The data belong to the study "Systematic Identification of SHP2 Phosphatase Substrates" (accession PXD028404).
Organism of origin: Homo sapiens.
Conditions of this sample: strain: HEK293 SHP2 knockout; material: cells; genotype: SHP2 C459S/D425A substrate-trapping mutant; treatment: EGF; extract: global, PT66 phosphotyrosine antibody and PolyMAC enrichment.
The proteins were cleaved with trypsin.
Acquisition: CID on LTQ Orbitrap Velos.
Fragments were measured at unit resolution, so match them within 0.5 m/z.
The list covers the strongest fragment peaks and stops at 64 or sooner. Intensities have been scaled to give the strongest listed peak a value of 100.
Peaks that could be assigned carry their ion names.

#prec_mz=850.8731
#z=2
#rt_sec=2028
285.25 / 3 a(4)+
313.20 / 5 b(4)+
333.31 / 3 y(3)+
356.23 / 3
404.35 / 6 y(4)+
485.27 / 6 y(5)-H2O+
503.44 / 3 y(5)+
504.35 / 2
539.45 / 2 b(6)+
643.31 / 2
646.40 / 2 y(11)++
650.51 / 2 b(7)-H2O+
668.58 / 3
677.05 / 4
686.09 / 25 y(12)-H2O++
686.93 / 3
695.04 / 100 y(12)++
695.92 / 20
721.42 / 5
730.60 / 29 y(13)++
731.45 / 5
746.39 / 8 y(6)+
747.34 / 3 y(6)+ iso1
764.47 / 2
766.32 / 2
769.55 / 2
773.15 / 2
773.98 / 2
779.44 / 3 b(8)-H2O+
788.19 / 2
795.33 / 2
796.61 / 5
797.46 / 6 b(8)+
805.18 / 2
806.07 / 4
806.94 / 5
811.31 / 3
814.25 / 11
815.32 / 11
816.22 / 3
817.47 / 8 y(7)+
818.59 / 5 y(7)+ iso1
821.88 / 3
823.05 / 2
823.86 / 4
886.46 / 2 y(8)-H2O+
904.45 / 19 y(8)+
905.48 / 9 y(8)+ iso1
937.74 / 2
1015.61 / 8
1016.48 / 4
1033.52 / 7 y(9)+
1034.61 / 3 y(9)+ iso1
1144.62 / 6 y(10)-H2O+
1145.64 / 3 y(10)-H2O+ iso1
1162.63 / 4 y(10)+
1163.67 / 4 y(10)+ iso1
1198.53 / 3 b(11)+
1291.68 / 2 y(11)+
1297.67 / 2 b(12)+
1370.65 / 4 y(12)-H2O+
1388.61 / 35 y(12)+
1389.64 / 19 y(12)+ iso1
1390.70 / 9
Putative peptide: LGAAPEEESAY(+79.97)VAGEK, near certain
Error: -1.5 ppm; Intensity explained: 71%; Bonds covered: 11 of 15; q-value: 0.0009; Species: Homo sapiens; Measured neutral mass: 1699.732 Da